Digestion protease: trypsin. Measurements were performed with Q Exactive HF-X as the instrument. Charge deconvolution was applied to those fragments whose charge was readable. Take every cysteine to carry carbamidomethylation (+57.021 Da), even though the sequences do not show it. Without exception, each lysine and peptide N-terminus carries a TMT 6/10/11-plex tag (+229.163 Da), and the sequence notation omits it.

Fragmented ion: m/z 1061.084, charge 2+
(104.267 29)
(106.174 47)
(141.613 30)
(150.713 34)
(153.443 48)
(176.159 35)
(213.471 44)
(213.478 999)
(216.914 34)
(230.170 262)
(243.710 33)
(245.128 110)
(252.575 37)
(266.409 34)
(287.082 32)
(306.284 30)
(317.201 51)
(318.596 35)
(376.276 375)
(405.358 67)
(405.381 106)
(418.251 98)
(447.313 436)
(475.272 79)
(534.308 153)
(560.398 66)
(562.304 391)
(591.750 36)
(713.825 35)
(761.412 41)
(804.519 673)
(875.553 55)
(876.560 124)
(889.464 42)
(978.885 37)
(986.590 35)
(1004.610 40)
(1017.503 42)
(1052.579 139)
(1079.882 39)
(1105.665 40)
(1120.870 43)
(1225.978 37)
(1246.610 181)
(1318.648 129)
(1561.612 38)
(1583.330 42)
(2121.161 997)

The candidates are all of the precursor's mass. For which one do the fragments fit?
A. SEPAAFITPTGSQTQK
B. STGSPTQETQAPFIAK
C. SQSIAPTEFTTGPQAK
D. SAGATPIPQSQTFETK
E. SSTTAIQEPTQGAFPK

B

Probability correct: 99%
Labelled peaks: tag ion 230.170 | PF internal 245.128 | b1 317.201 | y1 376.276 | b2 418.251 | y2 447.313 | b3 475.272 | a4 534.308 | y3 560.398 | b4 562.304 | y5 804.519 | y6 875.553 | y7-NH3 986.590 | b8 1017.503 | precursor-NH3++ 1052.579 | b10 1246.610 | precursor 2121.161